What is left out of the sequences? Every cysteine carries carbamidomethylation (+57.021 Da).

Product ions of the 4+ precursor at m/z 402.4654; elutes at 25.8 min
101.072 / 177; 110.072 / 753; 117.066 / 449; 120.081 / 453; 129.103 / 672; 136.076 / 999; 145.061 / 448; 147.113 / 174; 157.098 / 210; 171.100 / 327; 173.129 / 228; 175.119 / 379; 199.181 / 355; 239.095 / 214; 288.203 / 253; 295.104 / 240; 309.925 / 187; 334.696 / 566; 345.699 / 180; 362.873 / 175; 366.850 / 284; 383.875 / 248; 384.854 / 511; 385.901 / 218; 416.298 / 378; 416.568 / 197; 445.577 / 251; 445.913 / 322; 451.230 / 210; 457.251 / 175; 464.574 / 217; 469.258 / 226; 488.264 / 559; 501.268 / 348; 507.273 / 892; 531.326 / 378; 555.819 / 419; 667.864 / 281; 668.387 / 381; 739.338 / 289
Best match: SGGASHSELIHN(+0.98)LRK
Certainty: 0.99
Alternatives: nothing close
Chemical formula: C67H111N23O23; Mass error: +6.3 ppm; Backbone bonds with an ion: 10 of 14; Protein's organism: Homo sapiens; Observed mass: 1605.832 Da; Order not shown by the fragments: S7-I10, L13-R14
Peak assignments:
* 147.113 = y1+
* 416.298 = y3+
* 531.326 = y4+
* 668.387 = y5+
* 334.696 = y5++
* 555.819 = y9++
* 416.568 = y10+++
* 667.864 = y11++
* 445.577 = y11+++
* 469.258 = y12+++
* 488.264 = y13+++
* 507.273 = y14+++
* 145.061 = b2+
* 129.103 = y1-H2O+
* 117.066 = a2+
* 110.072 = immonium H
* 445.913 = y11+++ isotope

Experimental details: Species of origin: Homo sapiens. The proteins underwent trypsin digestion. Fragmentation technique: HCD.